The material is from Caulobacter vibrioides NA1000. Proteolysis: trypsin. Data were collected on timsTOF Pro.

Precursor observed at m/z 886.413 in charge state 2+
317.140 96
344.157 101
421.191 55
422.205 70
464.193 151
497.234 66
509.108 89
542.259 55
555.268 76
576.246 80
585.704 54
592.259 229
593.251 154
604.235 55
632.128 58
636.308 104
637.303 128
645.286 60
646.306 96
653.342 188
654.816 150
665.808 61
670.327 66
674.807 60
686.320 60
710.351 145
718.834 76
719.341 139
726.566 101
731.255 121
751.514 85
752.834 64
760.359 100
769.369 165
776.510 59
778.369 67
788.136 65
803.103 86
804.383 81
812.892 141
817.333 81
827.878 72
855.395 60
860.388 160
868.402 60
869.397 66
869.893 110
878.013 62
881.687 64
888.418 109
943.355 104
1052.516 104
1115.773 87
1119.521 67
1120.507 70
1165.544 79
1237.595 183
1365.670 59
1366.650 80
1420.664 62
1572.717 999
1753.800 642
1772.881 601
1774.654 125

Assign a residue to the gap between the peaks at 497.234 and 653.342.
Between the peaks lies a gap of 156.108, matching arginine (R), for which the residue mass is 156.101.

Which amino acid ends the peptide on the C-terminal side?
It is glutamate (E).

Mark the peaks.
1572.717 y(17), 592.259 y(7), 653.342 b(6), 1237.595 b(13), 769.369 b(17)^2, 464.193 y(5), 654.816 b(14)^2, 812.892 b(18)^2, 636.308 b(6)-17, 1052.516 b(10), 760.359 b(17)-18^2, 646.306 b(14)-17^2, 804.383 b(18)-17^2, 555.268 b(11)^2, 718.834 b(16)^2, 497.234 b(5), 645.286 y(8)-18, 674.807 b(15)-17^2, 1365.670 b(15)

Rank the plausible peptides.
QAPAERPQSSGAGAGATSE - very strong, 99%

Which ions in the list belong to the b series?
b5, b6, b10, b11, b13, b14, b15, b16, b17 and b18.

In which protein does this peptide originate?
TonB-dependent outer membrane receptor (CCNA_01034, A0A0H3C8G9), residues 106 to 124.

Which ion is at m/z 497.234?
You are looking at b(5) at m/z 497.234, which corresponds to the first 5 residues (QAPAE), charge 1+.

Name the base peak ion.
m/z 1572.717 corresponds to y(17), i.e. the last 17 residues (PAERPQSSGAGAGATSE), charge 1+.